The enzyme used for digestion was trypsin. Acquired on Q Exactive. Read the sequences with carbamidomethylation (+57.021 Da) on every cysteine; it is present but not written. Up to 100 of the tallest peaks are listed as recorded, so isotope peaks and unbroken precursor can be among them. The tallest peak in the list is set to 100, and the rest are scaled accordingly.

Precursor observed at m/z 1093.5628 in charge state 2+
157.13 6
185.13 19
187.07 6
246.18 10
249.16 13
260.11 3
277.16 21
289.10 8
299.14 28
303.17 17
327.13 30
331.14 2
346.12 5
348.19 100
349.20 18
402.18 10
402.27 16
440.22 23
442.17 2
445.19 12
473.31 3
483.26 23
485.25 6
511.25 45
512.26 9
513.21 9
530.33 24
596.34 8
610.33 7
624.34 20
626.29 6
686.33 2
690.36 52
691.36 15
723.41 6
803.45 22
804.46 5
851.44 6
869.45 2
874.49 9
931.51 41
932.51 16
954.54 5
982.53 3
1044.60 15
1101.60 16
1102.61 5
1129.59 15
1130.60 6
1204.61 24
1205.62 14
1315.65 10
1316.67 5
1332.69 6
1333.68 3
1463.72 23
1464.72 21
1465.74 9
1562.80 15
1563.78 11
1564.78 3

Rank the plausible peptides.
  ALYYIVMQCLGAICGAGVVK (0.99)

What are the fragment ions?
246.18 (y2); 402.27 (y4); 473.31 (y5); 530.33 (y6); 690.36 (y7); 803.45 (y8); 874.49 (y9); 931.51 (y10); 1044.60 (y11); 1204.61 (y12); 1332.69 (y13); 1463.72 (y14); 1562.80 (y15); 185.13 (b2); 348.19 (b3); 511.25 (b4); 624.34 (b5); 723.41 (b6); 1315.65 (y13-NH3); 157.13 (a2); 483.26 (a4); 596.34 (a5); 249.16 (int LY-CO); 260.11 (int MQ); 277.16 (int LY); 289.10 (int QC); 299.14 (int YY-CO); 327.13 (int YY); 331.14 (int CLG); 346.12 (int CGAG); 402.18 (int QCL); 440.22 (int LYY); 349.20 (b3 13C); 512.26 (b4 13C); 691.36 (y7 13C); 804.46 (y8 13C); 932.51 (y10 13C); 1205.62 (y12 13C); 1333.68 (y13 13C); 1464.72 (y14 13C); 1465.74 (y14 13C2)

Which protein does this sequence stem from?
Aquaporin PIP1-1 (PIP1-1, P61837), residues 132 to 151.